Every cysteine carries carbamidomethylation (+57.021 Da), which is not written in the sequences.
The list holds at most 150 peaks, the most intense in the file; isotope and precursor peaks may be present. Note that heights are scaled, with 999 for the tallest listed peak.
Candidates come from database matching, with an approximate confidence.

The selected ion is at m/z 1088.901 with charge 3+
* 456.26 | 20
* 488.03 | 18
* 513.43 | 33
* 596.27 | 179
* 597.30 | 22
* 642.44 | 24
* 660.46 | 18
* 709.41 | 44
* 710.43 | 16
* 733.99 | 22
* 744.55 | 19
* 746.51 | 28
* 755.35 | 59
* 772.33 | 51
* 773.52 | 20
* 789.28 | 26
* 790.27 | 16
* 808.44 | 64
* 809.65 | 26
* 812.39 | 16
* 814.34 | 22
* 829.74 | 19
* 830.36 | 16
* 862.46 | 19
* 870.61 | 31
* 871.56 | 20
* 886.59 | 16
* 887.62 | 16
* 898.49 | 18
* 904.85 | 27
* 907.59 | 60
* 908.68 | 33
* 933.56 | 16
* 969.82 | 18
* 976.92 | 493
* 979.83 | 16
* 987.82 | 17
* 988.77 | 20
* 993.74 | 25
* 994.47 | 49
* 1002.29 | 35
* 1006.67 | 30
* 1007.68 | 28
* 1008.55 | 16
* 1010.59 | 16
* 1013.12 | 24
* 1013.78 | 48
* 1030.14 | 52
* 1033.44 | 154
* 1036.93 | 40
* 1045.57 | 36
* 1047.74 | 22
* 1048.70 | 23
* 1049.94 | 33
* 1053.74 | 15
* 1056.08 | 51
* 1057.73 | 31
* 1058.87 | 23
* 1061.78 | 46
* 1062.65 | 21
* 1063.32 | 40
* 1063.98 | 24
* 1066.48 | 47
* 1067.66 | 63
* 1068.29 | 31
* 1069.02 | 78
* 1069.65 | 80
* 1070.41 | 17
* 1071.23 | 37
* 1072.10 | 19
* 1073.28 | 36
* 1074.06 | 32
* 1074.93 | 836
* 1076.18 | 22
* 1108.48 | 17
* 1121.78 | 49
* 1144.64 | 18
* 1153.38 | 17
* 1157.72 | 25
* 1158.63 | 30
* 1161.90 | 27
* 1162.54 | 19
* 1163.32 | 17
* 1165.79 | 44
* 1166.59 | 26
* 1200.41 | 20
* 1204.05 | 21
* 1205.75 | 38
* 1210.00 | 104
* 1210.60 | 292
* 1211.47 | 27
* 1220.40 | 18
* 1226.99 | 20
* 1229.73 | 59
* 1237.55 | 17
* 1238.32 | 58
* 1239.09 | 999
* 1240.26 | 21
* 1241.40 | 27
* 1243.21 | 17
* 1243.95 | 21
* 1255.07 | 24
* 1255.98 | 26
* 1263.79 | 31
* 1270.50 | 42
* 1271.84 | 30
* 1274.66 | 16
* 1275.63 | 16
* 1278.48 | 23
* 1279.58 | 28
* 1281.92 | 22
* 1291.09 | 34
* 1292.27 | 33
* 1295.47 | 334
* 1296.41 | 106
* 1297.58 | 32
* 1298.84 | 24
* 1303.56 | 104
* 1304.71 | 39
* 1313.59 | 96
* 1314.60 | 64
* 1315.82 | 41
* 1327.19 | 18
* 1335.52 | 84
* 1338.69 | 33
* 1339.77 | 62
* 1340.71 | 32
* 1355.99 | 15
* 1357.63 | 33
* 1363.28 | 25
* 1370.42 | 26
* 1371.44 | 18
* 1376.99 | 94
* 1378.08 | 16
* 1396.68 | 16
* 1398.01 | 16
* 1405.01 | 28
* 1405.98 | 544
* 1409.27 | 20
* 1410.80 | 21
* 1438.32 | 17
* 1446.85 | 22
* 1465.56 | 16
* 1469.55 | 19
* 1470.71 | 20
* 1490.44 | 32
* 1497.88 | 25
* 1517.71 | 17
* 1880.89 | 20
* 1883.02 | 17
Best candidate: (carb)-ANVKGYLGPEQLPDCLKGCDVVVIPAGVPR (prob. 65%); alternatively ANVK(carb)GYLGPEQLPDCLKGCDVVVIPAGVPR (prob. 15%); alternatively other (prob. 20%)
The fragments leave the site open.
Measured neutral mass: 3263.681 Da
Identified fragments (first sequence):
  456.26 b_4
  596.27 y_6
  597.30 y_6 isotope
  709.41 y_7
  710.43 y_7 isotope
  789.28 b_7
  790.27 b_7 isotope
  808.44 y_8
  870.61 y_16++
  907.59 y_9
  908.68 y_9 isotope
  976.92 y_18++
  1006.67 y_10
  1033.44 y_19++
  1200.41 b_11
  1210.60 y_22++
  1239.09 y_23++
  1295.47 y_24++
  1313.59 b_12
  1314.60 b_12 isotope
  1335.52 b_24++
  1338.69 y_13
  1376.99 y_25++

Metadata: Taxonomy: Mus musculus. Experimental condition: strain: C57BL/6J; material: soleus muscle; treatment: hypergravity. Digestion was done with trypsin. Instrument = LTQ Orbitrap Elite. Fragment tolerance: 0.5 m/z.